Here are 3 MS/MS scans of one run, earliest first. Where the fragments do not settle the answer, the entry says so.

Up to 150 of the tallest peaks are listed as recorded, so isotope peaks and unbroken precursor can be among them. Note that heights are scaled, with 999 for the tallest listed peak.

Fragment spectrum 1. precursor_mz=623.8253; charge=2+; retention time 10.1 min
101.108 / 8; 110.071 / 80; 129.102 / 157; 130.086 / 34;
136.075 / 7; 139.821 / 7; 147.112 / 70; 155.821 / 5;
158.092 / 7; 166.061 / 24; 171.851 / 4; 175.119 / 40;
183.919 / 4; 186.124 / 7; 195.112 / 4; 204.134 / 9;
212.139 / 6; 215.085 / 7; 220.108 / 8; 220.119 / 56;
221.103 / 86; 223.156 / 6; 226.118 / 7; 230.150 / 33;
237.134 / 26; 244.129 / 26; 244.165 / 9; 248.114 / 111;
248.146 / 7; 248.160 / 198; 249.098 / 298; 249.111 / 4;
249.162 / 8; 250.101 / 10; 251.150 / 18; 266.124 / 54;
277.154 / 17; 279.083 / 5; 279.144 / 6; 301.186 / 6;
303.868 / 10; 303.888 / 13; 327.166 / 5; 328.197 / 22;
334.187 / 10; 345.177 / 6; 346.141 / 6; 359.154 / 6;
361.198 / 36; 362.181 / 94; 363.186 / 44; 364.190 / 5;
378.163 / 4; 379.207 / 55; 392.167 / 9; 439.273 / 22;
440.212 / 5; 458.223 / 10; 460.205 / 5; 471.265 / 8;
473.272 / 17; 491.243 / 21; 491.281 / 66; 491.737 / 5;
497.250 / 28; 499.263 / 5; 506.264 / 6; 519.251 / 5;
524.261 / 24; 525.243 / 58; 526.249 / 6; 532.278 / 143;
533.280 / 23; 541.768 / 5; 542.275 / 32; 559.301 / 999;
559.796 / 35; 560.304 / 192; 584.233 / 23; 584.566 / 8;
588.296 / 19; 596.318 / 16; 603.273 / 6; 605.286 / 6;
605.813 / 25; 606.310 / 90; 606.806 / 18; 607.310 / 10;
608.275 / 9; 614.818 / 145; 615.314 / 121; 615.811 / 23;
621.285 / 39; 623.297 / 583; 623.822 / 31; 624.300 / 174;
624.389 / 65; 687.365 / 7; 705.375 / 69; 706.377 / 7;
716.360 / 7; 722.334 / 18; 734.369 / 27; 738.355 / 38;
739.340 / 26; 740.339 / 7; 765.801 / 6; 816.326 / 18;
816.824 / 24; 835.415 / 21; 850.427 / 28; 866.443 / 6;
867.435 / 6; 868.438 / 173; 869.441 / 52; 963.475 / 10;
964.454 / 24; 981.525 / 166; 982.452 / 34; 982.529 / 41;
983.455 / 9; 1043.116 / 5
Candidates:
#1 QHLYVDKN[Deamidated]TK (prob. 99%)
Theoretical neutral mass: 1245.6354 Da
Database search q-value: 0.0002
Labelled peaks:
mz,ion
101.108,immonium K
110.071,immonium H
129.102,y1-H2O
130.086,y1-NH3
136.075,immonium Y
147.112,y1
223.156,internal HL-CO
230.150,y2-H2O
244.129,internal DK
248.114,b2-H2O
248.160,y2
249.098,b2-NH3
249.162,y2 13C
250.101,b2-NH3 13C
251.150,internal HL
266.124,b2
277.154,internal LY
345.177,y3-H2O
359.154,internal DKN[Deamidated]
361.198,b3-H2O
362.181,b3-NH3
363.186,b3-NH3 13C
364.190,b3-NH3 13C2
378.163,internal YVD
379.207,b3
458.223,internal VDKN[Deamidated]
460.205,internal DKN[Deamidated]T
473.272,y4-H2O
491.243,b8-H2O^2+
491.281,y4
491.737,b8-NH3^2+
524.261,b4-H2O
525.243,b4-NH3
526.249,b4-NH3 13C
541.768,b9-H2O^2+
542.275,b4
588.296,y5-H2O
606.310,y5
607.310,y5 13C
614.818,p-H2O^2+
615.314,p-H2O^2+ 13C
615.811,p-H2O^2+ 13C2
623.822,p^2+
687.365,y6-H2O
705.375,y6
706.377,y6 13C
738.355,b6-H2O
739.340,b6-NH3
740.339,b6-NH3 13C
850.427,y7-H2O
866.443,b7-H2O
867.435,b7-NH3
868.438,y7
869.441,y7 13C
981.525,y8
982.452,b8-NH3
982.529,y8 13C
983.455,b8-NH3 13C

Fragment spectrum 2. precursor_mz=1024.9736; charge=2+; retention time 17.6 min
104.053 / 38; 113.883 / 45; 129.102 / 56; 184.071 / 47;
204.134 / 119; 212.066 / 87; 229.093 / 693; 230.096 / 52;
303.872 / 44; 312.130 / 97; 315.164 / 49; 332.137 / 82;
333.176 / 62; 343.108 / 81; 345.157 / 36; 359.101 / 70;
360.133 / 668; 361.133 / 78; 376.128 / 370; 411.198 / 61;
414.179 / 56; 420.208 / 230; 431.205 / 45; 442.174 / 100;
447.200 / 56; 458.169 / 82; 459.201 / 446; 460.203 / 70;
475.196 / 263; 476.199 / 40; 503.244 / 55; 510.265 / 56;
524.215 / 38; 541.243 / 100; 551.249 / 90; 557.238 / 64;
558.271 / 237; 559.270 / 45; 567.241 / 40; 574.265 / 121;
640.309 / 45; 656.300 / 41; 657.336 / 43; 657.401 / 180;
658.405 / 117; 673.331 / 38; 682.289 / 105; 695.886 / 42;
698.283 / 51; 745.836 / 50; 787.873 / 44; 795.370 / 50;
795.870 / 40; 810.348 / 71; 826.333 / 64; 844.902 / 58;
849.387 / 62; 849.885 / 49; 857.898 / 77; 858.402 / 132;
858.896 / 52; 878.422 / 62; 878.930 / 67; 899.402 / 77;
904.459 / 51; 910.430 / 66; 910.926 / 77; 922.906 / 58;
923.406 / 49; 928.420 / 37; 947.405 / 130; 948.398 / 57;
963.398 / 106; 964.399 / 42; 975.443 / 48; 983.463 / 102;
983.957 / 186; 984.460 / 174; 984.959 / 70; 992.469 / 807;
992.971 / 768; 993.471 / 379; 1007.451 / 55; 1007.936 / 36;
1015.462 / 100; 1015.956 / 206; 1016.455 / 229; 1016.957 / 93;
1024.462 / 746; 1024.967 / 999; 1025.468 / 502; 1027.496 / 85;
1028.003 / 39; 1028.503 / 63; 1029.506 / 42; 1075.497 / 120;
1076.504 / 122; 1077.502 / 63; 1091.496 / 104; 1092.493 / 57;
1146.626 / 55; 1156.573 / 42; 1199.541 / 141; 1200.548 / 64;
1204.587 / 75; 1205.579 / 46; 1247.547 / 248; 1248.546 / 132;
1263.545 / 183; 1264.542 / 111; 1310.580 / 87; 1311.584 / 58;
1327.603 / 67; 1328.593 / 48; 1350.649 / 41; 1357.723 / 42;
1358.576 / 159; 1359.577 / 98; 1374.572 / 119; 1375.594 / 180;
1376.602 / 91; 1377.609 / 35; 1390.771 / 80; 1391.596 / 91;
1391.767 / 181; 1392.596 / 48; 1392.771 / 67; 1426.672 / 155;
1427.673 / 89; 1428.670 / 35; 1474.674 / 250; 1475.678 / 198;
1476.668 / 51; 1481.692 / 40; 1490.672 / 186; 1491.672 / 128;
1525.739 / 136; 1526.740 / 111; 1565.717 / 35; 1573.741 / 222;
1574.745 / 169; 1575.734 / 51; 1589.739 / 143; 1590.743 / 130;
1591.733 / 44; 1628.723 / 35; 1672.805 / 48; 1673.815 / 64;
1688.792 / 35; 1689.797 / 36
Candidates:
#1 NNMVVVQGDKHQMM[Oxidation]SEGK at M+1 (prob. 75%)
#2 NNMVVVQGDKHQM[Oxidation]MSEGK at M+1 (prob. 25%)
Labelled peaks for the leading candidate:
mz,ion
104.053,immonium M
129.102,y1-H2O
204.134,y2
212.066,b2-NH3
229.093,b2
230.096,b2 13C
315.164,y3-H2O
332.137,a3
333.176,y3
343.108,b3-NH3
345.157,internal NMV
360.133,b3
361.133,b3 13C
420.208,y4
431.205,a4
442.174,b4-NH3
459.201,b4
460.203,b4 13C
503.244,y5-CH4SO
541.243,b5-NH3
558.271,b5
559.270,b5 13C
567.241,y5
640.309,b6-NH3
657.336,b6
698.283,y6
745.836,y13^2+
795.370,y14^2+
795.870,y14^2+ 13C
826.333,y7
844.902,y15^2+
849.387,b15-H2O^2+
849.885,b15-H2O^2+ 13C
878.422,y16-CH4SO^2+
878.930,y16-CH4SO^2+ 13C
899.402,y8-CH4SO
910.430,y16^2+
910.926,y16^2+ 13C
922.906,b16^2+
923.406,b16^2+ 13C
963.398,y8
964.399,y8 13C
992.469,p-CH4SO^2+
992.971,p-CH4SO^2+ 13C
993.471,p-CH4SO^2+ 13C2
1015.462,p-H2O^2+
1015.956,p-NH3^2+
1016.455,p-NH3^2+ 13C
1016.957,p-NH3^2+ 13C2
1024.462,p^2+
1024.967,p^2+ 13C
1025.468,p^2+ 13C2
1027.496,y9-CH4SO
1028.503,y9-CH4SO 13C
1029.506,y9-CH4SO 13C2
1091.496,y9
1092.493,y9 13C
1199.541,y11-CH4SO
1200.548,y11-CH4SO 13C
1204.587,b11-H2O
1263.545,y11
1264.542,y11 13C
1327.603,y12-CH4SO
1350.649,b12
1374.572,y12-NH3
1391.596,y12
1392.596,y12 13C
1426.672,y13-CH4SO
1427.673,y13-CH4SO 13C
1428.670,y13-CH4SO 13C2
1481.692,b13
1490.672,y13
1491.672,y13 13C
1525.739,y14-CH4SO
1526.740,y14-CH4SO 13C
1589.739,y14
1590.743,y14 13C
1628.723,b14
1688.792,y15
1689.797,y15 13C

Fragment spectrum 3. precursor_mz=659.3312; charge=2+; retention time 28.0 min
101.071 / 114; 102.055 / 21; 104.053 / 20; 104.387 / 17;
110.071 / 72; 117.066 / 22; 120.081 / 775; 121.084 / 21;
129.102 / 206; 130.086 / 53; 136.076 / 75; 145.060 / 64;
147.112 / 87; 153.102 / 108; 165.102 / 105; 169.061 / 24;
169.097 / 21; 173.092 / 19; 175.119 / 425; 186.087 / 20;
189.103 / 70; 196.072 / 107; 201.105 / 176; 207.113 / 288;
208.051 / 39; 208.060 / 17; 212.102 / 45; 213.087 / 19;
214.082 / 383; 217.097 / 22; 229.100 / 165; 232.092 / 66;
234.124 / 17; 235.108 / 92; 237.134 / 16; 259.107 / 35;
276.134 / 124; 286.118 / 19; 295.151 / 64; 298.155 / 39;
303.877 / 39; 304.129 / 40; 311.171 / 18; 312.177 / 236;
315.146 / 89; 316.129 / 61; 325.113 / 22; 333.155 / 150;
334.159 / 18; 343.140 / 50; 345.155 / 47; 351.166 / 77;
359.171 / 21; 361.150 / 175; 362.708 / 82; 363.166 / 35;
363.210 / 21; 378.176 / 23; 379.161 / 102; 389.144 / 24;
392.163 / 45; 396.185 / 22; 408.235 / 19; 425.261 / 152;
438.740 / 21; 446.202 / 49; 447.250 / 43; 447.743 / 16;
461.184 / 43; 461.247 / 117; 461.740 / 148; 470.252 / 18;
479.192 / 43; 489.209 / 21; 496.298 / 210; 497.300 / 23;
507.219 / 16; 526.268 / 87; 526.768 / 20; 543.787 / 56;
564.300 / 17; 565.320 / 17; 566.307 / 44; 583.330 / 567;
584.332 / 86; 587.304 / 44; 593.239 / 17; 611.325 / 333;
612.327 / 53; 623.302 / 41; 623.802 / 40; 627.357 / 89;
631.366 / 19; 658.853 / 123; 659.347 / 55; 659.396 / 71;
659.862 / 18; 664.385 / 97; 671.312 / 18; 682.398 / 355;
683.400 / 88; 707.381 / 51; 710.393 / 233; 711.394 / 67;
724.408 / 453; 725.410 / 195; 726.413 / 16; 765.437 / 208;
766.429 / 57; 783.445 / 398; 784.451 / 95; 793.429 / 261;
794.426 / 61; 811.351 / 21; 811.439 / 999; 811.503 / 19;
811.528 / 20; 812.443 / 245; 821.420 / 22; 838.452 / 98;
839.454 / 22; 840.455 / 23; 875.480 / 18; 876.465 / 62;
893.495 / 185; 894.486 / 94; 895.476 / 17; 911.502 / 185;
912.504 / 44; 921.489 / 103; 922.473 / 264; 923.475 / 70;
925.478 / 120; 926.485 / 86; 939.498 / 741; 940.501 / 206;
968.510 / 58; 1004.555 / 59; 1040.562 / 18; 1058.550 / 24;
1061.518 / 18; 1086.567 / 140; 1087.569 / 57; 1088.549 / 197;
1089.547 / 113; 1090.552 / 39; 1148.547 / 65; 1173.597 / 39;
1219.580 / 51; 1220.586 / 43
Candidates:
#1 GSSFQT[Formyl]VSALHR (prob. 85%)
Theoretical neutral mass: 1316.6473 Da
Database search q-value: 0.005
Labelled peaks:
mz,ion
101.071,immonium Q
110.071,immonium H
117.066,a2
120.081,immonium F
121.084,immonium F 13C
145.060,b2
175.119,y1
207.113,internal SF-CO
214.082,b3-H2O
217.097,internal SF-H2O
232.092,b3
235.108,internal SF
276.134,internal FQ
295.151,y2-NH3
312.177,y2
345.155,internal SFQ-H2O
351.166,a4
361.150,b4-H2O
363.166,internal SFQ
379.161,b4
408.235,y3-NH3
425.261,y3
461.247,y8-H2O^2+
461.740,y8-NH3^2+
470.252,y8^2+
489.209,b5-H2O
496.298,y4
497.300,y4 13C
507.219,b5
543.787,y9^2+
565.320,y5-H2O
566.307,y5-NH3
583.330,y5
584.332,y5 13C
587.304,y10^2+
664.385,y6-H2O
682.398,y6
683.400,y6 13C
793.429,y7-H2O
794.426,y7-H2O 13C
811.439,y7
812.443,y7 13C
921.489,y8-H2O
922.473,y8-NH3
923.475,y8-NH3 13C
939.498,y8
940.501,y8 13C
1086.567,y9
1087.569,y9 13C
1173.597,y10

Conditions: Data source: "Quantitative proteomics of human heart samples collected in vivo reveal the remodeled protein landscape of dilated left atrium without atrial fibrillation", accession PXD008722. Origin (species): Homo sapiens. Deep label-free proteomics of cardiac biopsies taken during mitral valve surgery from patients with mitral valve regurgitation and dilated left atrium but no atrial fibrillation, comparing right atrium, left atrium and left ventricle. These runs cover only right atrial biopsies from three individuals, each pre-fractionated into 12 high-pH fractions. Experimental condition: material: right atrium biopsy; clinical group: mitral valve regurgitation; fraction: 4. The protease here was trypsin. Spectra were recorded on Q Exactive using HCD fragmentation.